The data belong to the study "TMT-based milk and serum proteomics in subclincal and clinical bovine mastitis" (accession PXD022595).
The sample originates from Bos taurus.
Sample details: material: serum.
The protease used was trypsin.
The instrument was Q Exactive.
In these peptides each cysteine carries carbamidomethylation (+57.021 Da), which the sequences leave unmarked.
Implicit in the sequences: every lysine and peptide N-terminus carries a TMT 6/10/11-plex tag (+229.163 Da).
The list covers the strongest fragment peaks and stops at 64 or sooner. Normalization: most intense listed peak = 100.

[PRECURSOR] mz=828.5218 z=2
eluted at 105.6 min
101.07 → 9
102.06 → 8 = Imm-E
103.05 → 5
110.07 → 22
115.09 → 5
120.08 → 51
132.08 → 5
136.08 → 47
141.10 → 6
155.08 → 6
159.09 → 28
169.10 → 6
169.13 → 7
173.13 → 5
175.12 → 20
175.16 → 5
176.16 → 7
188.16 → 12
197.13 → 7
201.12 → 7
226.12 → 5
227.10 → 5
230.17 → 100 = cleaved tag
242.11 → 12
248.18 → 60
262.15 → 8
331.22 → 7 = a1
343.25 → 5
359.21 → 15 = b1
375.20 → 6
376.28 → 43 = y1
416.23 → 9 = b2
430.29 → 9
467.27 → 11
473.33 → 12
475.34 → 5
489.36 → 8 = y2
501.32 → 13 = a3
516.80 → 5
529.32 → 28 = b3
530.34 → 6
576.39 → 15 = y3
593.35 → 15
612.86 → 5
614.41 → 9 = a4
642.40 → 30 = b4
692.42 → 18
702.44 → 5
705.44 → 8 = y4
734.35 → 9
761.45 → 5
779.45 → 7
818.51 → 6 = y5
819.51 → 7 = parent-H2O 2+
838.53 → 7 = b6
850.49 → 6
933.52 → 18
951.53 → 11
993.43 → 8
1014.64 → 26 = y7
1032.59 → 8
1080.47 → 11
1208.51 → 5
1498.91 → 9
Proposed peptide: Q(+0.98)GLLPVLESLK
Confidence in the match: 99%
Mods: deamidation on Q1; Formula: C71[13C]8H136N14[15N]2O21; Calculated monoisotopic mass: 1655.0275 Da; Error: +0.9 ppm; Share of listed intensity explained: 38%; Bonds covered: 9 of 10; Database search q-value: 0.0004; Protein match: Apolipoprotein A-I (APOA1, P15497); Residues: 238-248; Species: Bos taurus; Precursor neutral mass: 1655.029 Da; Residues whose order the peaks leave open: P5-V6